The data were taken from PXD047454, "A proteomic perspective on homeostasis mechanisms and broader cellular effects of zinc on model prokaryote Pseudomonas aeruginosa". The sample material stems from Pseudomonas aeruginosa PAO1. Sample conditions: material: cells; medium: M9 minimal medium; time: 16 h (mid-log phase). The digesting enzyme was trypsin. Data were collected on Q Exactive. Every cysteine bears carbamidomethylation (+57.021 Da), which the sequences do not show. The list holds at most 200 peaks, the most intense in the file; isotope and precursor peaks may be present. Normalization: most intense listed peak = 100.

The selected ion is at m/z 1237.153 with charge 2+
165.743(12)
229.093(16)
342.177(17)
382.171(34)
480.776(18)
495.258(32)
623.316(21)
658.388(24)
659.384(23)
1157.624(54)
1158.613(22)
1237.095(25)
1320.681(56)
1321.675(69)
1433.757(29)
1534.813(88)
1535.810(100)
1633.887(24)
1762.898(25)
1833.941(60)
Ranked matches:
* AVGGNLQAEVTLYAEDALQAQLAK, good, 90%
PTMs: none; Molecular formula: C108H177N29O37; Intensity explained: 87%; Bond coverage: 8 of 23; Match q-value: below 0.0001; Protein match: Isoleucine--tRNA ligase (ileS, Q9HVM4); Organism: Pseudomonas aeruginosa; Measured neutral mass: 2472.291 Da
Identified fragments: 658.388 -> y6, 1157.624 -> y11, 1320.681 -> y12, 1433.757 -> y13, 1534.813 -> y14, 1633.887 -> y15, 1762.898 -> y16, 1833.941 -> y17, 382.171 -> b5-NH3, 495.258 -> b6-NH3, 623.316 -> b7-NH3, 229.093 -> internal-GGN, 342.177 -> internal-GGNL, 1321.675 -> y12 M+1, 1535.810 -> y14 M+1